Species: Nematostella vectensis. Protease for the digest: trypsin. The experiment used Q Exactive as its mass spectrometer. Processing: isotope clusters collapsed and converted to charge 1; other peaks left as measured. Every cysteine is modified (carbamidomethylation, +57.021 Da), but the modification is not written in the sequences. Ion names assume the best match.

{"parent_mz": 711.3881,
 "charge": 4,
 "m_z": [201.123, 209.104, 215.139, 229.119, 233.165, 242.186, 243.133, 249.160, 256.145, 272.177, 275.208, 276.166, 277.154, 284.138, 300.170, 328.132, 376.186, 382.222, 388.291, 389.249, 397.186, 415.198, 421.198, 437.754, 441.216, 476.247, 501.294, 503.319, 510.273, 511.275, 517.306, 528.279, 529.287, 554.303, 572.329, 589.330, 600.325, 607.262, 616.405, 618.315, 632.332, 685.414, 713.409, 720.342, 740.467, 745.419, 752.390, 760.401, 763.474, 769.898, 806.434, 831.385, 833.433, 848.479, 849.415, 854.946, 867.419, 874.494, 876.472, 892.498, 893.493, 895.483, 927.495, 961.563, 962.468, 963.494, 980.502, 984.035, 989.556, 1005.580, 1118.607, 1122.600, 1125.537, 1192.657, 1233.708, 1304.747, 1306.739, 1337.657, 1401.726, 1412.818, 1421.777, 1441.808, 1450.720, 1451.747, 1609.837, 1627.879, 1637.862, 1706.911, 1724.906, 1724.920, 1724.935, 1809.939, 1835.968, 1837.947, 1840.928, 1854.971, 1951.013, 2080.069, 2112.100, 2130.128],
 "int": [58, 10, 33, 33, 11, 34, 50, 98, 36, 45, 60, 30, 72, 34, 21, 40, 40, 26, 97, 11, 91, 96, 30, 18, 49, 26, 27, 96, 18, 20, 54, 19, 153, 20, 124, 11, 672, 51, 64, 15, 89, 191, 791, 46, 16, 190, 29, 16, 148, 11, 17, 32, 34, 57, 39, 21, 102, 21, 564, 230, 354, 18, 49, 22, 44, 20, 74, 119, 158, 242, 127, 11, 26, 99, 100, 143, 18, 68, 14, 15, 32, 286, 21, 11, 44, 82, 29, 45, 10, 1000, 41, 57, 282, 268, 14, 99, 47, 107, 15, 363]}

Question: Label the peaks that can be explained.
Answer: y2 275.208; y3 388.291; y4 503.319; y5 616.405; y6 763.474; y10 1233.708; y11 1304.747; y12 1441.808; y13 1627.879; y14 1724.935; y15²⁺ 927.495; y16²⁺ 984.035; y17 2130.128; b4 382.222; b5 529.287; b6 600.325; b7 713.409; b8 876.472; b9 989.556; b10 1118.607; b12 1401.726; b13²⁺ 769.898; b14 1609.837; b16 1837.947; b17 1951.013; b18 2080.069; y7-H2O 874.494; y7-H2O²⁺ 437.754; y14-H2O 1706.911; y15-H2O 1835.968; y17-H2O 2112.100; b5-H2O 511.275; b5-H2O²⁺ 256.145; a5 501.294; a6 572.329; a7 685.414; a8 848.479; a9 961.563; a16 1809.939; parent²⁺ 1421.777; internal DI-CO 201.123; internal HA 209.104; internal LE-CO 215.139; internal DI 229.119; internal LK 242.186; internal LE 243.133; internal IY-CO 249.160; internal IY 277.154; internal PW 284.138; internal FLD 376.186; internal PWH 421.198; internal PWHAD 607.262; internal PWHADI 720.342

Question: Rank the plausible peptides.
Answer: RPGAFAIYLEPWHADILEFLDLKK (confident)

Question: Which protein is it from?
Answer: Ribonucleoside-diphosphate reductase (NEMVEDRAFT_v1g158066, A7RFW8), residues 303 to 326.

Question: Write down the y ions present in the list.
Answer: y2, y3, y4, y5, y6, y10, y11, y12, y13, y14, y15, y16 and y17.

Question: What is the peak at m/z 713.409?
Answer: At m/z 713.409 the ion is b7, which denotes the first 7 residues (RPGAFAI), charge 1+.